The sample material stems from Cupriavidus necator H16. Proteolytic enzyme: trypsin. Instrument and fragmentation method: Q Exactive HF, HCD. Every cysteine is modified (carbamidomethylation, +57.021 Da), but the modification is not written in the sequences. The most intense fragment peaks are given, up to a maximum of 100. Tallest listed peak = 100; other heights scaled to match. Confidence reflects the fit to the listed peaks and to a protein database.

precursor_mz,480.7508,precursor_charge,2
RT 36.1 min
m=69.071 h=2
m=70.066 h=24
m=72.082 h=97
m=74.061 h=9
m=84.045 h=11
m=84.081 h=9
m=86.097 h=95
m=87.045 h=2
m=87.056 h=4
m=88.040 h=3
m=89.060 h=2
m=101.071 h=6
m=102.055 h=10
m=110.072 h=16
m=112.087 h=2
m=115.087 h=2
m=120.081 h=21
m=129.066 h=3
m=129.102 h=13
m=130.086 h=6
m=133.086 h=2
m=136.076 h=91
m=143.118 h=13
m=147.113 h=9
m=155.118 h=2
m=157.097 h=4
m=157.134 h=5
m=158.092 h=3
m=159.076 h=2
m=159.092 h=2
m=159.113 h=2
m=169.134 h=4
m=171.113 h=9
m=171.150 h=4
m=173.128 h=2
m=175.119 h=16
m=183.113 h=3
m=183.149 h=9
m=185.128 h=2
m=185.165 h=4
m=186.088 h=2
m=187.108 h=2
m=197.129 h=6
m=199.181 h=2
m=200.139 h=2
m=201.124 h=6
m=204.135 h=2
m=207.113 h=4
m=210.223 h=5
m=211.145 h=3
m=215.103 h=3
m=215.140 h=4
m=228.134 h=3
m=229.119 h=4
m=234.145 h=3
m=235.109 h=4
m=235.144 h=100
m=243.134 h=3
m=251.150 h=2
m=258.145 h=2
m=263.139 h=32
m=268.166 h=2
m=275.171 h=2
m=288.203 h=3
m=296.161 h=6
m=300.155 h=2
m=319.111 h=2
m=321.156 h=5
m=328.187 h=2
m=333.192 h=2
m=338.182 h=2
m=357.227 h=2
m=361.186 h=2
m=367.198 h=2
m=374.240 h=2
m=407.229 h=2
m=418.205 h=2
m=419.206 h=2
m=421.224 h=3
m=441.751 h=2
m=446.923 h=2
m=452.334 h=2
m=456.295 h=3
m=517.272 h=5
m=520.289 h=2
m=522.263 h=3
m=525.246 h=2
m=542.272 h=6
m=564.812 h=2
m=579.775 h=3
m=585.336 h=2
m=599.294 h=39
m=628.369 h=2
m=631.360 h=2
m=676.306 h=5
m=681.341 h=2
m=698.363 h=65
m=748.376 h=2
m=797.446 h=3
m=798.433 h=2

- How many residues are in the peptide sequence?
  Its length is 8 residues.

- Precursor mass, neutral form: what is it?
  Result 959.487 Da; calc: (m/z − 1.00728) × 2.

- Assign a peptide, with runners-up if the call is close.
  1) YVVGGFYR: almost certain

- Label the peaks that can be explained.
  y1+ 175.119
y2+ 338.182
y4+ 542.272
y5+ 599.294
y6+ 698.363
b2+ 263.139
y1-NH3+ 158.092
y2-NH3+ 321.156
y4-NH3+ 525.246
y6-NH3+ 681.341
a2+ 235.144
VG-CO internal 129.102
VG internal 157.097
VGGF internal 361.186
imm V 72.082
imm R-NH3 112.087
imm F 120.081
imm Y 136.076
Likely co-fragmented peptide: DRFAGELEVVM[Oxidation]R (3+, m/z 479.91): b3+ 419.206, y3+ 421.224, y4+ 520.289, b6+ 676.306